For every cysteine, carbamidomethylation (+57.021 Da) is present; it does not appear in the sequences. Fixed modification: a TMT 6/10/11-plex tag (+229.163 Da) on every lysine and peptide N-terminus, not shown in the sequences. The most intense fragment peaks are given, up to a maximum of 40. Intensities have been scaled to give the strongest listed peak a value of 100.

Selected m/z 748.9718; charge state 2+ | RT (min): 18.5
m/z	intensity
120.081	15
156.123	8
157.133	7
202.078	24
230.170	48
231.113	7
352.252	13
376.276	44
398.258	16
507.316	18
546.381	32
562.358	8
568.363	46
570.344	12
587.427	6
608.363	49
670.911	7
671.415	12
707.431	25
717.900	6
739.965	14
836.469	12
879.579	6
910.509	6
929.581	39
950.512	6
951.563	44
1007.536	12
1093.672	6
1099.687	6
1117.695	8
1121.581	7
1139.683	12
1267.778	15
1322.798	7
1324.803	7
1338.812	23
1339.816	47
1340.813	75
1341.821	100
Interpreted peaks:
  230.17 cleaved tag
  951.56 b4
  376.28 y1
  546.38 y3
  739.97 precursor-H2O^2+
  587.43 b1
  910.51 y6
Interpretation: KVQDAVK + a sodium ion in place of a proton (+21.982 Da) (site open)
Confidence: fairly confident
Neutral mass: 1495.929 Da

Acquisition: Material from Chryseobacterium sp. P567 was analysed. Conditions of this sample: strain: WX1; material: cells; time: 24 h; medium: doxycycline degradation medium. Proteins were subjected to digestion with trypsin. MS instrument: Orbitrap Exploris 480 | fragmentation: HCD.